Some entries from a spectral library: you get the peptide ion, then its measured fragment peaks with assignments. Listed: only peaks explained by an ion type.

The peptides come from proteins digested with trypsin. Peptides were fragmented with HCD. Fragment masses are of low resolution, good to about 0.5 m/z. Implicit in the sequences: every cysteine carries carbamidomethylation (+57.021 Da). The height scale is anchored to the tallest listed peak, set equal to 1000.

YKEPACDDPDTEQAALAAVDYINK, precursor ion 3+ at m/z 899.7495
> 244.15 241 y2-NH3;
> 261.15 763 y2;
> 292.19 462 b2;
> 374.27 500 y3;
> 421.26 724 b3;
> 537.34 709 y4;
> 652.39 313 y5;
> 751.47 625 y6;
> 822.55 1000 y7;
> 823.49 455 y7 isotope;
> 893.59 732 y8;
> 979.51 577 b8;
> 980.47 340 b8 isotope;
> 1006.67 674 y9;
> 1007.72 447 y9 isotope;
> 1077.70 601 y10;
> 1078.65 414 y10 isotope;
> 1148.74 254 y11;
> 1191.62 371 b10
Estimated probability: 99%